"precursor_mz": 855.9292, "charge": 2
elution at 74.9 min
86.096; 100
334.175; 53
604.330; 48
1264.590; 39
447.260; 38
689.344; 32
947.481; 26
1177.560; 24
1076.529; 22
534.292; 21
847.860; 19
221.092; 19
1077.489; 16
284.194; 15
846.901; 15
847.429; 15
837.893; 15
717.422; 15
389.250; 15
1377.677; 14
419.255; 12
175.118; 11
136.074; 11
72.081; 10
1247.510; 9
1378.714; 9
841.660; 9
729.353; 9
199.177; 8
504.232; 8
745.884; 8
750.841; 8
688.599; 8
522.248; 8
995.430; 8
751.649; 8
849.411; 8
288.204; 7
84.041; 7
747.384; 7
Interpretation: YGILSTEDDISQTLR - 99%
Theoretical neutral mass: 1709.8472 Da | Explained intensity: 73% | Bonds covered: 11 of 14 | From protein: Small ribosomal subunit protein uS4 (rpsD, I3R8A8) | Location: 82-96 | Organism: Haloferax mediterranei | Measured neutral mass: 1709.844 Da
Fragment annotation:
86.096: immonium L/I
136.074: immonium Y
175.118: y1
221.092: b2
284.194: internal GIL
288.204: y2
334.175: b3
389.250: y3
447.260: b4
534.292: b5
604.330: y5
689.344: y12 2+
717.422: y6
745.884: y13 2+
847.429: precursor-NH3 2+
947.481: y8
1076.529: y9
1177.560: y10
1264.590: y11
1377.677: y12

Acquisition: The sample under study is from Haloferax mediterranei ATCC 33500. Conditions of this sample: strain: R-4 (ATCC 33500); material: membrane fraction (detergent micelles); genotype: wild type; treatment: anaerobic with 50 mM nitrate (denitrifying); time: 6 days anaerobic incubation; medium: 20% salt water with 0.5% yeast extract; extract: Triton X-100 solubilised membrane proteins; method: reversed-phase peptide LC, positive ESI QTOF, Auto MS/MS. Digestion: trypsin. Dissociation method: CID.